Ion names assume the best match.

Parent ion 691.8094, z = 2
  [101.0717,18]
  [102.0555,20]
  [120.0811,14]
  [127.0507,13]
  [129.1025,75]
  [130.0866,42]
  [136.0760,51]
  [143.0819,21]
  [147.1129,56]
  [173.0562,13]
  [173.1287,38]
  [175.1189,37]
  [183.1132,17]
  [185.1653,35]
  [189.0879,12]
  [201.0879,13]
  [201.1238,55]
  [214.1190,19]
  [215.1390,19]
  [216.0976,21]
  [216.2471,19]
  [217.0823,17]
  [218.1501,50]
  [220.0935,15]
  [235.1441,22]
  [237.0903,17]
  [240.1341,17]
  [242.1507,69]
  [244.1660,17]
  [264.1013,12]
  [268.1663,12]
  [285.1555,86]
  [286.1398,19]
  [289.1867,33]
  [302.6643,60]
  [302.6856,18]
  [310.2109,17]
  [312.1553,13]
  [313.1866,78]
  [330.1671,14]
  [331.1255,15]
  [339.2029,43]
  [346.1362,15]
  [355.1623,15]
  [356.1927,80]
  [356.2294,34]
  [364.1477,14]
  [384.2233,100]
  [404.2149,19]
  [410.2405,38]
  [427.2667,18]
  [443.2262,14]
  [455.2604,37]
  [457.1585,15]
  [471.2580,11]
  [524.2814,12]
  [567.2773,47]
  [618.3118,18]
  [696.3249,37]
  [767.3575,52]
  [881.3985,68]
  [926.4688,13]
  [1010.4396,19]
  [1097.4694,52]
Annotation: 147.1129 is y1 +K; 218.1501 is y2 +A; 289.1867 is y3 +A; 404.2149 is y4 +D; 567.2773 is y5 +Y; 696.3249 is y6 +E; 767.3575 is y7 +A; 881.3985 is y8 +N; 1010.4396 is y9 +E; 1097.4694 is y10 +S; 173.0562 is b2 +GD; 286.1398 is b3 +L; 129.1025 is y1-H2O; 130.0866 is y1-NH3; 201.1238 is y2-NH3; 355.1623 is b4-H2O; 312.1553 is internal-LSE-H2O; 330.1671 is internal-LSE; 331.1255 is internal-SEN; 364.1477 is internal-AEY; 102.0555 is E immonium; 136.0760 is Y immonium
ID: GDLSENAEYDAAK - 0.99
Formula: C57H87N15O25; Monoisotopic mass: 1381.5998 Da; Precursor error: +3.2 ppm; Share of listed intensity explained: 39%; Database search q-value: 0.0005; Measured neutral mass: 1381.604 Da; Residues the ladder does not order: G1-D2

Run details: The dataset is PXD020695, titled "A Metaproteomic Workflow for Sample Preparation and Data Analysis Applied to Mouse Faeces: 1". enzyme=trypsin. Acquired on Q Exactive HF with HCD.